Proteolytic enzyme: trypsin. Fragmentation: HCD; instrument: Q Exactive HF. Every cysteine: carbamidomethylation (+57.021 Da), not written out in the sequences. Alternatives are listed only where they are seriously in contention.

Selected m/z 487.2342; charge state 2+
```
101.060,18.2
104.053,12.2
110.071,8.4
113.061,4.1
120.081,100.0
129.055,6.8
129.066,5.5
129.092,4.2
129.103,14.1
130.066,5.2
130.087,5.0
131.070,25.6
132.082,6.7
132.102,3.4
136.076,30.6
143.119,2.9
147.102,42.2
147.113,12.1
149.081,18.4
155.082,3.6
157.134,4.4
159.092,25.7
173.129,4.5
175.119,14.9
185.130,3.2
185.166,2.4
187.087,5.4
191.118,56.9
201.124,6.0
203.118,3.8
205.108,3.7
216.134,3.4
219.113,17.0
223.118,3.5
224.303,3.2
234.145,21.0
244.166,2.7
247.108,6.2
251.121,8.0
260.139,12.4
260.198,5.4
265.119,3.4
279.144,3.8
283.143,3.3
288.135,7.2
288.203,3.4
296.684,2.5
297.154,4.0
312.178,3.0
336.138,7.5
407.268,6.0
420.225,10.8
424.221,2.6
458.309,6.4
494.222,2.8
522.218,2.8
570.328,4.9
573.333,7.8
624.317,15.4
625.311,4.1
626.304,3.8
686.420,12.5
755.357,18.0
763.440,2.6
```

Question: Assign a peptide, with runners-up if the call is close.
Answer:
1. AFMGFWSK | 98%

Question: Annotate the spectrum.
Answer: 104.053 -> immonium M | 120.081 -> immonium F | 129.103 -> y(1)-H2O+ | 130.087 -> y(1)-NH3+ | 147.113 -> y(1)+ | 159.092 -> immonium W | 191.118 -> a(2)+ | 216.134 -> y(2)-H2O+ | 219.113 -> b(2)+ | 234.145 -> y(2)+ | 336.138 -> FMG internal | 420.225 -> y(3)+ | 522.218 -> MGFW internal | 624.317 -> y(5)+ | 755.357 -> y(6)+

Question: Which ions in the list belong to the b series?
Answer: b2.